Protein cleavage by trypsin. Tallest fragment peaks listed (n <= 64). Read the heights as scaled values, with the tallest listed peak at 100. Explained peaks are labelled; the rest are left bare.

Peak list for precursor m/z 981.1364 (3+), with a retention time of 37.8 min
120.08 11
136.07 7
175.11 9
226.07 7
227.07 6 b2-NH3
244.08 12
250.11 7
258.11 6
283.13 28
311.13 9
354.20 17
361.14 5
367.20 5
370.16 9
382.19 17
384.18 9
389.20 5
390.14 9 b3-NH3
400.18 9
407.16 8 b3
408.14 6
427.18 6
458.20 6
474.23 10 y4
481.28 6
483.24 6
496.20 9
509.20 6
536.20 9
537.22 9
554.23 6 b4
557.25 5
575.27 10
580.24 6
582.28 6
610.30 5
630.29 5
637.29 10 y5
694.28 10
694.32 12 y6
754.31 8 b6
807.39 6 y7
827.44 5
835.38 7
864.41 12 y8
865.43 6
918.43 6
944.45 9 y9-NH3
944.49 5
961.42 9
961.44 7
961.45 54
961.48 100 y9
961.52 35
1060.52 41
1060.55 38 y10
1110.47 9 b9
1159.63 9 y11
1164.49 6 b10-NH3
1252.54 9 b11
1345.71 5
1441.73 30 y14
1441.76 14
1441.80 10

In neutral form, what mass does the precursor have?
Multiplying (m/z − 1.00728) by 3 gives a neutral mass of 2940.387 Da.

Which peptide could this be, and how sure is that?
ENYFAEVEQAAFTPANVVPGIGYSPDR
Probability correct: 99%

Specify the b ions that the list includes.
b3, b4, b6, b9 and b11.

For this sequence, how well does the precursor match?
m/z calculated: 981.1383. Resulting error: -1.9 ppm.

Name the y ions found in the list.
y4, y5, y6, y7, y8, y9, y10, y11 and y14.

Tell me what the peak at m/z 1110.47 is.
It is b9 at m/z 1110.47: the first 9 residues (ENYFAEVEQ), charge 1+.